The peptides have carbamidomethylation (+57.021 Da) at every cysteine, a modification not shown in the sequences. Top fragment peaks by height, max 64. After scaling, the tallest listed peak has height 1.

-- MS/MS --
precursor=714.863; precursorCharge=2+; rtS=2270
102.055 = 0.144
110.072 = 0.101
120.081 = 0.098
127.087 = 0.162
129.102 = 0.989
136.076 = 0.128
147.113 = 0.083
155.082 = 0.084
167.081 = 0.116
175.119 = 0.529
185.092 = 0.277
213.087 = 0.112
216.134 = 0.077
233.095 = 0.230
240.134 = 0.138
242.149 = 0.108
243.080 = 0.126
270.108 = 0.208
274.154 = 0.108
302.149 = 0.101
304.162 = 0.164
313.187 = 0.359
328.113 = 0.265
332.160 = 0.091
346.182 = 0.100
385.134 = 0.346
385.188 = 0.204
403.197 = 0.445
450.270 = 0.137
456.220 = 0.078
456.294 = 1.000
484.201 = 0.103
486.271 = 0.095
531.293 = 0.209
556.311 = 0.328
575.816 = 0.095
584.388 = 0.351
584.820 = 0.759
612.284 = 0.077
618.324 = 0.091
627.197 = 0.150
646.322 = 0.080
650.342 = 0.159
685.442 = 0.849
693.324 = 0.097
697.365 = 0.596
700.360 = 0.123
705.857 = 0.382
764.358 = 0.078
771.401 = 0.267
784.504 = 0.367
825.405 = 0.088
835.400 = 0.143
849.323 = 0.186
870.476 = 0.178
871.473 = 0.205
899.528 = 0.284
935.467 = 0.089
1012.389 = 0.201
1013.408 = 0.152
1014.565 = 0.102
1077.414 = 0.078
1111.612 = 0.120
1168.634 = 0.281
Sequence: EMGPDDVTKPAIR 0.99
PTMs: none
Elemental formula: C60H101N17O21S
Calculated mass: 1427.7079 Da
Explained intensity: 53%
Bond coverage: 10 of 12
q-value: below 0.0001
Protein: Methenyltetrahydrofolate synthase domain-containing protein (DPMN_070751, A0A9D3Z3N2)
Matched peaks: 102.055 a1, 127.087 int(GP-28), 155.082 int(GP), 175.119 y1, 185.092 int(PD-28), 213.087 int(PD), 233.095 a2, 243.080 b2-18, 270.108 int(GPD), 328.113 int(PDD), 385.134 int(GPDD), 450.270 y8^2, 456.294 y4, 556.311 y10^2, 575.816 y11-18^2, 584.388 y5, 584.820 y11^2, 650.342 y12^2, 685.442 y6, 705.857 precursor-18^2, 784.504 y7, 899.528 y8, 1014.565 y9, 1111.612 y10, 1168.634 y11
Likely interfering peptide: ERM(+15.99)EEQEEKVAAM(+15.99)LEER/3 at m/z 713.66, with 304.162 y2, 693.324 y5, 764.358 y6, 835.400 y7, 1077.414 b8

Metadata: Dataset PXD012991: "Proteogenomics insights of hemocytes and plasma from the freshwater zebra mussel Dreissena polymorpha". Taxonomy: Dreissena polymorpha. The proteins were cleaved with trypsin. Instrument = Q Exactive.